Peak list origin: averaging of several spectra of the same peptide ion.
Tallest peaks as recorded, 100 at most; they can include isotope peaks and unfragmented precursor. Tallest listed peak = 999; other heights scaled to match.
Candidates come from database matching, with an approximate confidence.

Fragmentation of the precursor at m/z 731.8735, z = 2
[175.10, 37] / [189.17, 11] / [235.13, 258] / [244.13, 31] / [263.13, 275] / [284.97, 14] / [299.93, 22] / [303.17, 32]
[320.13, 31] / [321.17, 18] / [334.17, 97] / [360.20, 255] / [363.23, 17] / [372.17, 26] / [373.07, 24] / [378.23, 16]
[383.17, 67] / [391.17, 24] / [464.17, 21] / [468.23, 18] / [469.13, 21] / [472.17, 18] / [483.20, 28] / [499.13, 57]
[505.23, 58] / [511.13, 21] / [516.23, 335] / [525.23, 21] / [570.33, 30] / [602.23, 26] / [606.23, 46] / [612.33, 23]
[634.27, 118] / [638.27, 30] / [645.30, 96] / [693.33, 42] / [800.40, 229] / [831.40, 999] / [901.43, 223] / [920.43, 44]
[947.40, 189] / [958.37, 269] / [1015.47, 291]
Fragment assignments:
y1 +R 175.10
y2 +Q 303.17
y3 +G 360.20
y5 +GV 516.23
y8 +GNI 800.40
y9 +T 901.43
y10 +G 958.37
y11 +G 1015.47
b2 +YV 263.13
b3 +A 334.17
b4 +G 391.17
b6 +GG 505.23
b11 947.40
y6-NH3 612.33
b8-H2O 645.30
a2 235.13
Likeliest peptide: YVAGGGGTGNIGVGQR
How sure: 99%
PTMs: none
Chemical formula: C61H99N21O21
Intensity explained: 60%
Bond coverage: 11 of 15
Order not fixed by the main ion series: Y1-V2, G9-I11, G12-V13

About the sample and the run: Organism(s): Rattus norvegicus. Peptides were fragmented with CID. Fragment m/z values are accurate only to about 0.5.